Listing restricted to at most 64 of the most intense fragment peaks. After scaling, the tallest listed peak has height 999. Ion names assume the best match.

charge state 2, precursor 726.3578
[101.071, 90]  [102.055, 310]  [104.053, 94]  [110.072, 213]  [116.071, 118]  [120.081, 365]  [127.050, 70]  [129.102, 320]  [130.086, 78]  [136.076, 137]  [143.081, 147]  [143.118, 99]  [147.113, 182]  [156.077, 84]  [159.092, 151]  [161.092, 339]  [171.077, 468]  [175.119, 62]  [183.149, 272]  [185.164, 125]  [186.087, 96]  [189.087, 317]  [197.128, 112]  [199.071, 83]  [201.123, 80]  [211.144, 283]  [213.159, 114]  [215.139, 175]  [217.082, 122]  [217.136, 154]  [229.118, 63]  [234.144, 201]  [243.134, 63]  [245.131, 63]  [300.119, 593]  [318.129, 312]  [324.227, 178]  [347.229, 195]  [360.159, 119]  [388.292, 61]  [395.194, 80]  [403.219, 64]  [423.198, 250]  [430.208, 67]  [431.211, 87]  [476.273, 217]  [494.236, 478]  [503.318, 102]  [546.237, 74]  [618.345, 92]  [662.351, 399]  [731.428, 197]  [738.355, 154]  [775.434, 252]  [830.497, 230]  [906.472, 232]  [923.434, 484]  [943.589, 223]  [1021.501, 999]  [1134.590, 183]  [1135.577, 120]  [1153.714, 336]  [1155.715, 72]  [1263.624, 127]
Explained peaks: 102.06 (imm(E)), 104.05 (imm(M)), 129.10 (y1-H2O), 130.09 (y1-NH3), 147.11 (y1), 159.09 (imm(W)), 161.09 (a2), 171.08 (b2-H2O), 189.09 (b2), 199.07 (internal SE-H2O), 201.12 (internal LS), 215.14 (internal EI-CO), 217.08 (internal SE), 217.14 (internal ML-CO), 229.12 (internal ID), 234.14 (y2), 243.13 (internal EI), 245.13 (internal ML), 300.12 (b3-H2O), 318.13 (b3), 347.23 (y3), 360.16 (internal IDM), 403.22 (a4), 431.21 (b4), 476.27 (y4), 546.24 (b5), 662.35 (y5), 775.43 (y6), 906.47 (y7), 1021.50 (y8), 1134.59 (y9), 1263.62 (y10)
Hits:
* TSEIDMLWELSK 0.99
Mods: none | Monoisotopic mass: 1450.7014 Da | Error: -0.2 ppm | Cleavages seen: 10 of 11 | Protein match: NADH dehydrogenase [ubiquinone] flavoprotein 1, mitochondrial (NEMVEDRAFT_v1g181539, A7RST7) | Location: 417-428

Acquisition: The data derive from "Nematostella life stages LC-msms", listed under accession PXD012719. This one is from Nematostella vectensis. The digestion used trypsin. Tandem mass spectra were obtained on Q Exactive. Where isotope peaks gave a fragment's charge, it was converted to its singly charged m/z.